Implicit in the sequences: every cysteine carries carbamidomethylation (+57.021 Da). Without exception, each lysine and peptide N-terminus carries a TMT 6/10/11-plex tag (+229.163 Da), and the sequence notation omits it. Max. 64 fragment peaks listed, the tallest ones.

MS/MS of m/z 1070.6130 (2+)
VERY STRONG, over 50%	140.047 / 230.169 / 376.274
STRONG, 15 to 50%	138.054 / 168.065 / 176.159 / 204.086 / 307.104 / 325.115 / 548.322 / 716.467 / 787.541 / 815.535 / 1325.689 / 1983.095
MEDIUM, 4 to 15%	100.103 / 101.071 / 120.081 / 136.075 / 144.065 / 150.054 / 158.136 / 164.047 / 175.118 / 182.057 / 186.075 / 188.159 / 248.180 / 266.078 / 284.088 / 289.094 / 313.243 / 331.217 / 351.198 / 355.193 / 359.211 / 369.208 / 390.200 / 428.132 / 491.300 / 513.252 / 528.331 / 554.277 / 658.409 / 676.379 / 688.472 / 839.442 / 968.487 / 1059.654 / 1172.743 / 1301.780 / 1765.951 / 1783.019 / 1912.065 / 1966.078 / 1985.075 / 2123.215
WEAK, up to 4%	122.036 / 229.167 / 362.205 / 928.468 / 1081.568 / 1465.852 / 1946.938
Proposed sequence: EKVPFIEYQGDK [confident, 99%]
Modifications: only the fixed ones
Formula: C91[13C]12H161N18[15N]3O27
Precursor mass error: -3.3 ppm
Intensity explained: 44%
Bonds covered: 10 of 11
Source protein: Failed axon connections homolog (NEMVEDRAFT_v1g98829, A7RZI7)
Species: Nematostella vectensis
Observed mass: 2139.211 Da
Order taken from the database: P4-F5
Peaks accounted for: 101.071 Q immonium, 120.081 F immonium, 136.075 Y immonium, 230.169 intact tag, 331.217 a1, 359.211 b1, 376.274 y1, 390.200 int. FIE, 491.300 y2, 548.322 y3, 676.379 y4, 688.472 a2, 716.467 b2, 787.541 a3, 815.535 b3, 839.442 y5, 968.487 y6, 1059.654 b5, 1081.568 y7, 1172.743 b6, 1301.780 b7, 1325.689 y9

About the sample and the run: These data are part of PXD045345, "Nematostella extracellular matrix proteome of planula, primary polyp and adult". Derived from Nematostella vectensis. Sample conditions: material: decellularized mesoglea (extracellular matrix). The protease here was trypsin. These spectra were measured on Q Exactive.